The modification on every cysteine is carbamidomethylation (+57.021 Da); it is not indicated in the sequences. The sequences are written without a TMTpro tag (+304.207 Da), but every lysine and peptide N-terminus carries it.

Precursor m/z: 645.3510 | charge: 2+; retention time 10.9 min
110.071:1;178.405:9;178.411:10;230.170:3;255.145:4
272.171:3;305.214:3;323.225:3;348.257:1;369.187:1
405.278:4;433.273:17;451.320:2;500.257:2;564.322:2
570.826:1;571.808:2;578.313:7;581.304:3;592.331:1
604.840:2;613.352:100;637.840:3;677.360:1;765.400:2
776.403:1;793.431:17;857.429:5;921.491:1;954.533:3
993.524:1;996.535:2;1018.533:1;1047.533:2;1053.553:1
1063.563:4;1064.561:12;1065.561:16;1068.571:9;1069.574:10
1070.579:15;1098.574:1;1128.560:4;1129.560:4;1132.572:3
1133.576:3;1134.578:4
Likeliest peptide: QPM(+15.99)LGGNPR [near certain]
Modified residues: oxidation on M3; Calculated monoisotopic mass: 1288.6882 Da; Mass error: -0.6 ppm; Backbone bonds with an ion: 4 of 8; Protein match: Nuclear receptor coactivator 3 (NCOA3, Q9Y6Q9); Position in protein: 882-890; Organism: Homo sapiens
Explained peaks: 272.171 [y2], 500.257 [y5], 857.429 [y8], 433.273 [b1], 677.360 [b3], 1018.533 [b7], 255.145 [y2-NH3], 369.187 [y3-NH3], 793.431 [y8-CH4SO], 954.533 [b7-CH4SO], 405.278 [a1], 613.352 [p-CH4SO²⁺], 305.214 [tag ion]

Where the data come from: The sample was taken from Homo sapiens. Peptides were generated by digestion with trypsin. Measured on Orbitrap Fusion Lumos (HCD).